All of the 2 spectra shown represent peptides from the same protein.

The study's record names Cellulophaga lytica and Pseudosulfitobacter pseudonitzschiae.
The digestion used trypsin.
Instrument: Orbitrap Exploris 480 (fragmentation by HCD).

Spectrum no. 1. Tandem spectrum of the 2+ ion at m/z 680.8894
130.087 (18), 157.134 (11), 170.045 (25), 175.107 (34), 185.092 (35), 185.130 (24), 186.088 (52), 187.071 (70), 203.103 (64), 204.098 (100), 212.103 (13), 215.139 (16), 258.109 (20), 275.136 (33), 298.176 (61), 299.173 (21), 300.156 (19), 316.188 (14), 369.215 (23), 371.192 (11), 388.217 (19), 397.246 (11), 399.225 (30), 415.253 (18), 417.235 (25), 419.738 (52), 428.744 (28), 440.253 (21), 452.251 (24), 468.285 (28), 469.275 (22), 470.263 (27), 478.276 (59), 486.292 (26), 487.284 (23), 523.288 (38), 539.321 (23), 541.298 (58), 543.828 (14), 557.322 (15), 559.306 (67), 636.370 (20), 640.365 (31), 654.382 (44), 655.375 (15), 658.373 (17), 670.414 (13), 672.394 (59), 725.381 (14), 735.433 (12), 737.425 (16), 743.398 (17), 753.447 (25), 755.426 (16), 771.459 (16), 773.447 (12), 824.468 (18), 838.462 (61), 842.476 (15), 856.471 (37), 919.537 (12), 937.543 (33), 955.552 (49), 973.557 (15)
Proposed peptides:
1) TTLTAAITTVLANA	high, 99%
Labelled peaks: 204.098 = y2 | 275.136 = y3 | 388.217 = y4 | 487.284 = y5 | 203.103 = b2 | 316.188 = b3 | 417.235 = b4 | 559.306 = b6 | 672.394 = b7 | 773.447 = b8 | 973.557 = b10 | 186.088 = y2-H2O | 187.071 = y2-NH3 | 258.109 = y3-NH3 | 371.192 = y4-NH3 | 185.092 = b2-H2O | 298.176 = b3-H2O | 399.225 = b4-H2O | 470.263 = b5-H2O | 541.298 = b6-H2O | 654.382 = b7-H2O | 755.426 = b8-H2O | 856.471 = b9-H2O | 955.552 = b10-H2O | 175.107 = a2 | 157.134 = AI-CO internal | 185.130 = AI internal | 215.139 = TL internal | 299.173 = LAN internal | 415.253 = ITTV internal

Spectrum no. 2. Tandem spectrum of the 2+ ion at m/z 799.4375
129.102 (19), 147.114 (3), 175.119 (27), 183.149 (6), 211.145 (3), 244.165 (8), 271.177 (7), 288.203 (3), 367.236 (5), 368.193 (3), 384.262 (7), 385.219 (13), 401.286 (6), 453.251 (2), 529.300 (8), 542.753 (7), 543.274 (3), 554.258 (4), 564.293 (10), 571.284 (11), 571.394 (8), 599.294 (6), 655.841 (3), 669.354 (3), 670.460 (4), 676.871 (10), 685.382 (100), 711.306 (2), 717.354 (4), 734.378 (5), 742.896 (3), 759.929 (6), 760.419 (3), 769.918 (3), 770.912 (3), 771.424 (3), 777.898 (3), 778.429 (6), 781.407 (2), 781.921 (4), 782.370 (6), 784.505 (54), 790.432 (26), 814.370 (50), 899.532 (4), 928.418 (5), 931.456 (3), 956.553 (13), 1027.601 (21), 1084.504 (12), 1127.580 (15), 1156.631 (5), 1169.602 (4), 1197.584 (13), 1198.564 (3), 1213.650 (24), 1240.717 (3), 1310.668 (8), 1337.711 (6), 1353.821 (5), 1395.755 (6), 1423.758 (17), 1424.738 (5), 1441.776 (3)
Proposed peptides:
1) LDRGEAGDNVGILLR	high, 99%
Labelled peaks: 175.119 = y1 | 288.203 = y2 | 401.286 = y3 | 571.394 = y5 | 670.460 = y6 | 784.505 = y7 | 899.532 = y8 | 956.553 = y9 | 1027.601 = y10 | 1156.631 = y11 | 1213.650 = y12 | 685.382 = y13 2+ | 742.896 = y14 2+ | 385.219 = b3 | 571.284 = b5 | 814.370 = b8 | 928.418 = b9 | 1084.504 = b11 | 542.753 = b11 2+ | 1197.584 = b12 | 599.294 = b12 2+ | 1310.668 = b13 | 655.841 = b13 2+ | 1423.758 = b14 | 271.177 = y2-NH3 | 384.262 = y3-NH3 | 676.871 = y13-NH3 2+ | 734.378 = y14-NH3 2+ | 368.193 = b3-NH3 | 554.258 = b5-NH3 | 1395.755 = a14 | 790.432 = prec-H2O 2+

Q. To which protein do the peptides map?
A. Elongation factor Tu (tuf, F0RA37, Cellulophaga lytica).

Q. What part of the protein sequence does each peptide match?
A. TTLTAAITTVLANA (26-39), LDRGEAGDNVGILLR (267-281).

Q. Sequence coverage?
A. 7%, that is 29 of 395 residues.